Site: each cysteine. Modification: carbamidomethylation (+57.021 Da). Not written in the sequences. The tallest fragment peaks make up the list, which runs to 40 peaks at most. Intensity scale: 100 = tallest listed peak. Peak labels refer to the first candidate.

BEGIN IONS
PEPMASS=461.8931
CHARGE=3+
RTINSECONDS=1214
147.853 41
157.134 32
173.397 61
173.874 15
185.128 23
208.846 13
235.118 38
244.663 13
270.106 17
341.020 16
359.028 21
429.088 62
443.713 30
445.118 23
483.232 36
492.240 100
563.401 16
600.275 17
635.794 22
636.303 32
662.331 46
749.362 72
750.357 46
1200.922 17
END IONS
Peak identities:
m/z 492.240: y8²⁺
m/z 749.362: y6
m/z 662.331: y5
m/z 235.118: PH internal
m/z 483.232: y8-H2O²⁺
m/z 157.134: a2
m/z 443.713: y7²⁺
m/z 185.128: b2
m/z 635.794: y11²⁺
m/z 600.275: y10²⁺
Assignment: LATDPHSPNEFR - 0.99
PTMs: none
Monoisotopic mass: 1382.6579 Da
Precursor error: -0.3 ppm
Cleavages seen: 6 of 11
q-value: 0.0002
From protein: Neutral endopeptidase (pepO, A0A0D8FS07)

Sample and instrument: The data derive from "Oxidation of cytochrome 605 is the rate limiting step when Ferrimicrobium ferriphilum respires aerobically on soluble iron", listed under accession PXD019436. The sample is from Ferrimicrobium acidiphilum DSM 19497. The sample: run type: fraction series; strain: DSM 19497; material: cells; fraction: basic reverse phase fraction 01. Protein digestion was performed with trypsin. Recorded with HCD fragmentation (instrument: Orbitrap Fusion).